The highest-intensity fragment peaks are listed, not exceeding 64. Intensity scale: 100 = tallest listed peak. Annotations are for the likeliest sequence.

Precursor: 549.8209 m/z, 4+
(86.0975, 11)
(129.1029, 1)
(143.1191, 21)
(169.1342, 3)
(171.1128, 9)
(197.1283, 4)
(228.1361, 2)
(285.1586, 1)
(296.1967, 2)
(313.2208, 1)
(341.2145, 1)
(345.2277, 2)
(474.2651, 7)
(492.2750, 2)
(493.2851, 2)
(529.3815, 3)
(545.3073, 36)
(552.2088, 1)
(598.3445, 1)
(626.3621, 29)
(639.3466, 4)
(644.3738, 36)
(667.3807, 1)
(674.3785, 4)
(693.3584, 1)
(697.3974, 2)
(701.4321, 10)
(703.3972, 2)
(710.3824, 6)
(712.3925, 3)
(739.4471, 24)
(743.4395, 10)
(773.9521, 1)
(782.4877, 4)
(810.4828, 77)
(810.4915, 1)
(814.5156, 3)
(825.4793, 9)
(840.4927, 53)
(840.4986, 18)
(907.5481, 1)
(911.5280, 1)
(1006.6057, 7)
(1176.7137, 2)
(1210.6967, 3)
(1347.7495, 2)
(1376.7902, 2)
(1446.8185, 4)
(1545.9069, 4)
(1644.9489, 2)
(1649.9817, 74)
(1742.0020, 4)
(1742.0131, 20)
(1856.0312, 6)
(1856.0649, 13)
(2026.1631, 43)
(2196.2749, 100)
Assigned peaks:
529.3815,y4
701.4321,y6
814.5156,y7
1210.6967,y12
1347.7495,y13
674.3785,y13^2+
1446.8185,y14
1545.9069,y15
1644.9489,y16
1742.0020,y17
1856.0649,y18
2026.1631,y20
171.1128,b2
228.1361,b3
341.2145,b4
143.1191,a2
313.2208,a4
545.3073,precursor-18^4+
2196.2749,precursor
285.1586,int(GIN)
296.1967,int(PVV)
86.0975,Imm-L/I
Interpretation: AVGINPVVVHGGGPQIGDLLKR
Probability: 99%
PTMs: none
Calculated monoisotopic mass: 2195.2539 Da
Mass error: +0.3 ppm
Explained intensity: 40%
Backbone bonds with an ion: 12 of 21
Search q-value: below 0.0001
From protein: Acetylglutamate kinase (argB, Q3K4M4)
Protein positions: 57-78
Precursor neutral mass: 2195.254 Da

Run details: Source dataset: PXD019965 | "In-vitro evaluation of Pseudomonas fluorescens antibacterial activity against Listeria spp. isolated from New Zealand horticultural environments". The sample was obtained from Pseudomonas fluorescens. Sample conditions: material: cells; medium: BHI broth; time: 24 h growth; extract: whole-cell lysate, tryptic digest. Cleavage enzyme: trypsin. Acquisition instrument: TripleTOF 6600.